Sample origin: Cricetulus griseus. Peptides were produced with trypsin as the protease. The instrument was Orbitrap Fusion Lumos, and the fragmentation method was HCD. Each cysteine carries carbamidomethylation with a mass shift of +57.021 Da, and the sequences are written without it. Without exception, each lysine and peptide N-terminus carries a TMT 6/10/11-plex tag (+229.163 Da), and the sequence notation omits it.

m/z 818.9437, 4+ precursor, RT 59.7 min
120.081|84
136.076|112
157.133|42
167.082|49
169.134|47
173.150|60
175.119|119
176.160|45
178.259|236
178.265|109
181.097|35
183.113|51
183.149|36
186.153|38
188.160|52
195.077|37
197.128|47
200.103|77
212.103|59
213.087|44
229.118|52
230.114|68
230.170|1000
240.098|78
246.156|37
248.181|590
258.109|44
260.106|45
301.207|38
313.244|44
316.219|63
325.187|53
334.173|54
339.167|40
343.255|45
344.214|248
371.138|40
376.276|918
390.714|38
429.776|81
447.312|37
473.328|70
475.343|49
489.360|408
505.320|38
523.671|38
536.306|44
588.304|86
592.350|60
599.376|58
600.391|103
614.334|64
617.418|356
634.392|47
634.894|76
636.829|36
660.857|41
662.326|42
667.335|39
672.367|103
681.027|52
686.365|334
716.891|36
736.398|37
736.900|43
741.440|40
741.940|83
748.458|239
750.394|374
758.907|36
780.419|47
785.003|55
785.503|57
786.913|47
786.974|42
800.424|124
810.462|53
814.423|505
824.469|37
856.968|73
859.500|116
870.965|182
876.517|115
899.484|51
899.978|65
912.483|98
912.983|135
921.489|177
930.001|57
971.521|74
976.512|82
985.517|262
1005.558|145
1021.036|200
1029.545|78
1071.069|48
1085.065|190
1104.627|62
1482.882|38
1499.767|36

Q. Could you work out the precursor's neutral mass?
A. A neutral mass of 3271.746 Da follows from (m/z − 1.00728) × 4.

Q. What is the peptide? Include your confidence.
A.
1. NPSTNFREPVQQLTQAQVEQMQLK, 99%

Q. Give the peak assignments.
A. 376.276 is y1, 489.360 is y2, 617.418 is y3, 748.458 is y4, 876.517 is y5, 1005.558 is y6, 1104.627 is y7, 344.214 is b1, 588.304 is b8++, 636.829 is b9++, 686.365 is b10++, 1499.767 is b11, 750.394 is b11++, 814.423 is b12++, 870.965 is b13++, 921.489 is b14++, 985.517 is b15++, 1021.036 is b16++, 1085.065 is b17++, 600.391 is y3-NH3, 912.483 is b14-H2O++, 912.983 is b14-NH3++, 976.512 is b15-H2O++, 316.219 is a1, 169.134 is int. PV-CO, 197.128 is int. PV, 200.103 is int. QA, 212.103 is int. TQ-H2O, 229.118 is int. VE, 230.114 is int. TQ, 240.098 is int. EQ-H2O, 258.109 is int. EQ, 260.106 is int. QM, 325.187 is int. PVQ, 120.081 is imm. F, 230.170 is cleaved tag

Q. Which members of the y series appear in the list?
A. y1, y2, y3, y4, y5, y6 and y7.

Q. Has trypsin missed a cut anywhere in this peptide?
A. missed=1; after R7.